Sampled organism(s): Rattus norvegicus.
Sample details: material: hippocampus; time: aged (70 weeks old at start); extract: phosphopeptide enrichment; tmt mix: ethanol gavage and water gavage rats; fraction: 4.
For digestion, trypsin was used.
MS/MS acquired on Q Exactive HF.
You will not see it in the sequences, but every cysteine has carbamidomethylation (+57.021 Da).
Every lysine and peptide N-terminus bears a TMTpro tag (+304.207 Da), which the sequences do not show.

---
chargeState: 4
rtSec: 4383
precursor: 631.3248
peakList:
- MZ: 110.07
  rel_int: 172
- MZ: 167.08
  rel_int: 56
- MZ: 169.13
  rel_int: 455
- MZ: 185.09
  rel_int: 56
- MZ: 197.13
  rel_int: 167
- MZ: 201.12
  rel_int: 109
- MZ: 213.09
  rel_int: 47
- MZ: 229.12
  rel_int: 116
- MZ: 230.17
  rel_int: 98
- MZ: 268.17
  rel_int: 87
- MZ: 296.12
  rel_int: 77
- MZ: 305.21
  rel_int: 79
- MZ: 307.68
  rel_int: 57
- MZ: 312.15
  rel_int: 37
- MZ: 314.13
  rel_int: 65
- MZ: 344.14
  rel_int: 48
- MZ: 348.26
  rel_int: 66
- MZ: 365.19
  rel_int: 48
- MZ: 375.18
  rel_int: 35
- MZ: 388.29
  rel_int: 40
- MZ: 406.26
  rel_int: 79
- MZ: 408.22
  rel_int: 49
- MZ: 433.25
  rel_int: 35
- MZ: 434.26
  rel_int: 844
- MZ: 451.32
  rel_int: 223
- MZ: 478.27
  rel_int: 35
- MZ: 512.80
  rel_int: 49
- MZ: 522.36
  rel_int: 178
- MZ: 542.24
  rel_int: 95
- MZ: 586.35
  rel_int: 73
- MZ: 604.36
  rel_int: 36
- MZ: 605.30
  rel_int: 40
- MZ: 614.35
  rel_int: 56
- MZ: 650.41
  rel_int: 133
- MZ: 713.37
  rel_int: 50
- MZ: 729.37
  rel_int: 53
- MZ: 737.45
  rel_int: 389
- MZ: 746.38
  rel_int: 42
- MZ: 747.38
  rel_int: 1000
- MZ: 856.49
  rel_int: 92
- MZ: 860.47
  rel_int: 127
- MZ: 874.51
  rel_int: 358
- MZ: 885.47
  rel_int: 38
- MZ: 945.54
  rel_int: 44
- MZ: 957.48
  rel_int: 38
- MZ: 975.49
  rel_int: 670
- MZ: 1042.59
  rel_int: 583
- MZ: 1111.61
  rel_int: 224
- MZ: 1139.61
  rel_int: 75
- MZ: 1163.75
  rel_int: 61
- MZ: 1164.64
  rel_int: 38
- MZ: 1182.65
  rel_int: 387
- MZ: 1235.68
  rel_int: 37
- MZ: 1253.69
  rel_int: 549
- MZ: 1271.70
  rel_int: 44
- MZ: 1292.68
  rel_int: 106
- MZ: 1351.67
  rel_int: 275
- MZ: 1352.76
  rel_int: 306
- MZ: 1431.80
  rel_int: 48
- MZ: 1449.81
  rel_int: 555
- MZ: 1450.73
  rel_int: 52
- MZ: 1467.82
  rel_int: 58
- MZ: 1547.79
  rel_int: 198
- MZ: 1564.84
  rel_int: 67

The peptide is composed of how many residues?
18 residues.

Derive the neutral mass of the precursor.
In daltons, 2521.270, from (m/z − 1.00728) × 4.

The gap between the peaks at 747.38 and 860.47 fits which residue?
The residue matching the gap of 113.09 is leucine or isoleucine (L/I), residue mass 113.08.

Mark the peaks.
y1 +K = 451.32 | y2 +A = 522.36 | y3 +Q = 650.41 | y4 +S = 737.45 | y5 +H = 874.51 | y6 +A = 945.54 | y7 +P = 1042.59 | y8++ +S[Phospho] = 605.30 | y10 +AA = 1351.67 | y11 +V = 1450.73 | y12 +P = 1547.79 | b1 +E = 434.26 | b4 +PTD = 747.38 | b5 +L = 860.47 | b6 +D = 975.49 | y5-H2O = 856.49 | y7-H2O++ = 512.80 | y8-H3PO4 = 1111.61 | y9-H3PO4 = 1182.65 | y10-H3PO4 = 1253.69 | y11-H3PO4 = 1352.76 | y12-H3PO4 = 1449.81 | y13-H3PO4 = 1564.84 | b3-H2O = 614.35 | b4-H2O = 729.37 | b6-H2O = 957.48 | a1 = 406.26 | a3 = 604.36 | internal PV-CO = 169.13 | internal DP-CO = 185.09 | internal PV = 197.13 | internal DL-CO = 201.12 | internal DP = 213.09 | internal DL = 229.12 | internal PVA = 268.17 | internal PTD-H2O = 296.12 | internal DPV = 312.15 | internal PTD = 314.13 | internal DLD = 344.14 | internal PTDLD = 542.24 | immonium H = 110.07 | cleaved tag = 305.21

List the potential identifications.
EPTDLDPVAAS[Phospho]PAHSQAK
Certainty: 0.99

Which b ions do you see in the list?
b1, b4, b5 and b6.

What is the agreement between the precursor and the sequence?
Error -0.4 ppm vs. calculated m/z 631.3250.

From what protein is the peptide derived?
Myosin XVIIIa (Myo18a, A0A8I6ATN3), residues 330 to 347.

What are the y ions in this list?
y1, y2, y3, y4, y5, y6, y7, y8, y10, y11 and y12.